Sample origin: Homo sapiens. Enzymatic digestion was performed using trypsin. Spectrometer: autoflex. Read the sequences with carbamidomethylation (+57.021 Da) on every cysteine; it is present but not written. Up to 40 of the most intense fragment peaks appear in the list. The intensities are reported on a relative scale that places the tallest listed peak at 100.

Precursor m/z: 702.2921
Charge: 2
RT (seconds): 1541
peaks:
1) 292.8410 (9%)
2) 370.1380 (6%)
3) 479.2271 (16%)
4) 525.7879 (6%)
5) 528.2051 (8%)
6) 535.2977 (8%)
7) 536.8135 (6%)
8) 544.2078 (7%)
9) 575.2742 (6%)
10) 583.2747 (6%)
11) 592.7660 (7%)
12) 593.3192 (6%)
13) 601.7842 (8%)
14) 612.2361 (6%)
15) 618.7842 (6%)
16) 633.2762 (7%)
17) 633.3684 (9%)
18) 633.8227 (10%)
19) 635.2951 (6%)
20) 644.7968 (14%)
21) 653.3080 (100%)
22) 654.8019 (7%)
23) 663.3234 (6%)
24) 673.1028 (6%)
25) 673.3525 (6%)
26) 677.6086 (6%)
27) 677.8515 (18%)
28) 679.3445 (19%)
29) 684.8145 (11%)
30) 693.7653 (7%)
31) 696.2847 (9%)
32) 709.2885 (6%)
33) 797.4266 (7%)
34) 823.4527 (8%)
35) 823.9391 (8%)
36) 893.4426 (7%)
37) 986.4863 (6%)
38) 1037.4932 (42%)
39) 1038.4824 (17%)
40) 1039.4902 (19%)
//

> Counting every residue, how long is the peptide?
A total of 13 residues.

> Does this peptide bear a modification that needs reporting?
Yes, the following: phosphorylation on S1.

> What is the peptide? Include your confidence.
S(ph)AQGSDVSLTACK
ID confidence: 98%
Close rivals: none found

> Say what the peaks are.
479.23,y4
679.34,y6
893.44,y8
1037.49,y10
583.27,y11 2+
528.21,b6-H3PO4
653.31,p-H3PO4 2+